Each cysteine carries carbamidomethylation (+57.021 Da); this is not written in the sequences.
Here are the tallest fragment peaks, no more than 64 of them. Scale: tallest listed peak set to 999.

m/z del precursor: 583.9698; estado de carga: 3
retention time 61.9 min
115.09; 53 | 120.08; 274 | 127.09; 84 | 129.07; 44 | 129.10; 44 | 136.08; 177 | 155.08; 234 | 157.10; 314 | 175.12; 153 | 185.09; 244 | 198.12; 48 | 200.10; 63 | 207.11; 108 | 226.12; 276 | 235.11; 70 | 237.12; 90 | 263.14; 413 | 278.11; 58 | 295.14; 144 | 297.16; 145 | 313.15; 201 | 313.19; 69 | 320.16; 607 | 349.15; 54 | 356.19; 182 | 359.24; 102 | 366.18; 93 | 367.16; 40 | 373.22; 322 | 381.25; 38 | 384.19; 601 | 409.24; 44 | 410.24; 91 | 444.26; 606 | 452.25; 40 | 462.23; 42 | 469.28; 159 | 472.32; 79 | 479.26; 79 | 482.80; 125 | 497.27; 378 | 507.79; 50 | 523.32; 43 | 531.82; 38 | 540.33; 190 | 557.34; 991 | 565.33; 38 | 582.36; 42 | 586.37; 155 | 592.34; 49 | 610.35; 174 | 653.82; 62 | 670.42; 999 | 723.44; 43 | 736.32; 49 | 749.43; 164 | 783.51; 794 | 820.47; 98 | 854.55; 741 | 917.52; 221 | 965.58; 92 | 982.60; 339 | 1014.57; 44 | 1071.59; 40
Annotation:
120.08  imm(F)
136.08  imm(Y)
175.12  y1
207.11  a2
235.11  b2
359.24  y3
472.32  y4
507.79  y9^2
586.37  y5
736.32  b6
749.43  y6
820.47  y7
917.52  y8
1014.57  y9
1071.59  y10
Peptide: FSSK(+114.04)DGPPAYNIALR - 90%
Calculated monoisotopic mass: 1748.8846 Da; Error: +1.7 ppm; Matched intensity: 14%; Bond coverage: 10 of 14; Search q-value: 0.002; Protein: Golgi-associated protein/Nedd4 WW domain-binding protein (A0A0F7SST6); Residues: 262-276; Species: Phaffia rhodozyma; Observed mass: 1748.888 Da; Stretches of unproven order: F1-S2, S3-D5, A13-L14

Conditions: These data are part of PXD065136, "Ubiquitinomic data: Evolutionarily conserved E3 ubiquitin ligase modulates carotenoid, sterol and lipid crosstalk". The sample was sourced from Phaffia rhodozyma. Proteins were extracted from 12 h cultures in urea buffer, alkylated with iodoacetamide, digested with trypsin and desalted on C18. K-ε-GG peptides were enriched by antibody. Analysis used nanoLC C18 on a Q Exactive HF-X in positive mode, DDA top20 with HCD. Sample details: strain: CBS 6938; material: cells; time: 12 h culture; extract: K-ε-GG ubiquitin remnant peptide enrichment. The proteins underwent trypsin digestion. MS instrument: Q Exactive HF-X | fragmentation: HCD.